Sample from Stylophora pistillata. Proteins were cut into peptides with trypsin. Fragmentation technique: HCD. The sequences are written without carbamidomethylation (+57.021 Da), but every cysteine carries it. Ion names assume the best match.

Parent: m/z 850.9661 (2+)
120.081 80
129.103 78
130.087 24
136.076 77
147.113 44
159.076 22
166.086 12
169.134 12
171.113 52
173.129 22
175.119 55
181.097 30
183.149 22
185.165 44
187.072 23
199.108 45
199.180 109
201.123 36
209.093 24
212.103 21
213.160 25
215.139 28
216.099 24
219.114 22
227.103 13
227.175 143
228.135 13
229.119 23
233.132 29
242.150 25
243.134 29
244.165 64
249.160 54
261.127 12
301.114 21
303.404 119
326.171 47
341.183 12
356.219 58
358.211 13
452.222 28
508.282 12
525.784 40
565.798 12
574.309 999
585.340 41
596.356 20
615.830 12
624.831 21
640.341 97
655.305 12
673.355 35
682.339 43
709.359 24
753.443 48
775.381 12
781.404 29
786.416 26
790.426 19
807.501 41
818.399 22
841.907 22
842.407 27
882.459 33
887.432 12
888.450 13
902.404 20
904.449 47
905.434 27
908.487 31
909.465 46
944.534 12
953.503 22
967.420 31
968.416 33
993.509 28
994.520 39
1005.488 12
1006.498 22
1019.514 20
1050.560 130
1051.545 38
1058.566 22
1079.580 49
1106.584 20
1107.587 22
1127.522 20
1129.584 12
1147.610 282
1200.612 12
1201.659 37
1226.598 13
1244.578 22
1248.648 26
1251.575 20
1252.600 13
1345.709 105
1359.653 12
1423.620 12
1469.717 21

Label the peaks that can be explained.
574.309 [y11++] | 1147.610 [y11] | 227.175 [b2] | 1050.560 [y10] | 199.180 [a2] | 1345.709 [y13] | 640.341 [y6] | 129.103 [y1-H2O] | 244.165 [y2] | 356.219 [b3] | 171.113 [internal-PT-CO] | 199.108 [internal-PT] | 147.113 [y1] | 525.784 [y10++] | 673.355 [y13++] | 882.459 [y8] | 181.097 [internal-PT-H2O] | 243.134 [internal-LE] | 215.139 [internal-LE-CO] | 1248.648 [y12] | 130.087 [y1-NH3] | 209.093 [internal-EP-H2O] | 953.503 [y9] | 624.831 [y12++] | 212.103 [internal-PN] | 227.103 [internal-EP] | 358.211 [y3] | 615.830 [y12-H2O++] | 565.798 [y11-NH3++] | 341.183 [y3-NH3]

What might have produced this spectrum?
LLEPTPPAELPNANPK - very strong, 99%

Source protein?
Laccase-4 (LCC4, A0A2B4SHX2), residues 904 to 919.

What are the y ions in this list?
y1, y2, y3, y6, y8, y9, y10, y11, y12 and y13.

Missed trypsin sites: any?
None were missed.